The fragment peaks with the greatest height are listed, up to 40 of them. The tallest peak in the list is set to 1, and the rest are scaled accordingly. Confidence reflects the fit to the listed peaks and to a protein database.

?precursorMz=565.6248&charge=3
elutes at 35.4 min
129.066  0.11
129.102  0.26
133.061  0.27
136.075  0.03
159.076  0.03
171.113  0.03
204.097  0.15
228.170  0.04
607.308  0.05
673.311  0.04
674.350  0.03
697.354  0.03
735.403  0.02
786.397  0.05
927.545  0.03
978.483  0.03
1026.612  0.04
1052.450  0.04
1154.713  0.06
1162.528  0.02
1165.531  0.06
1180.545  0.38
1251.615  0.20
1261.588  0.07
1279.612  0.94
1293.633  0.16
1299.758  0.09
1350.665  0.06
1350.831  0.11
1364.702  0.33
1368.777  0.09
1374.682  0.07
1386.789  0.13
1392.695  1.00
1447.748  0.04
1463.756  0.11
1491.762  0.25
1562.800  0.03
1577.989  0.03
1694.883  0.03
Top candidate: VKDTYKQDSDVLVAGG (very strong, 98%)
Mods: none | Formula: C73H119N19O27 | Theoretical neutral mass: 1693.8523 Da | Explained intensity: 72% | Cleavages seen: 10 of 15 | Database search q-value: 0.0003 | From protein: Reticulon (RTN4, F1N405) | Species: Bos taurus
Fragment assignments:
internal AG	129.066
y(2)	133.061
Y immonium	136.075
internal VA	171.113
y(3)	204.097
b(2)	228.170
b(5)	607.308
b(6)	735.403
b(8)	978.483
b(10)-H2O	1162.528
b(10)	1180.545
y(12)	1251.615
b(11)	1279.612
a(12)	1364.702
b(12)-H2O	1374.682
b(12)	1392.695
b(13)	1491.762
b(14)	1562.800

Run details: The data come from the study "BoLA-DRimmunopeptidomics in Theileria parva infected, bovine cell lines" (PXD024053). The sample was sourced from Bos taurus. Note that the peptides were measured with no protease digestion.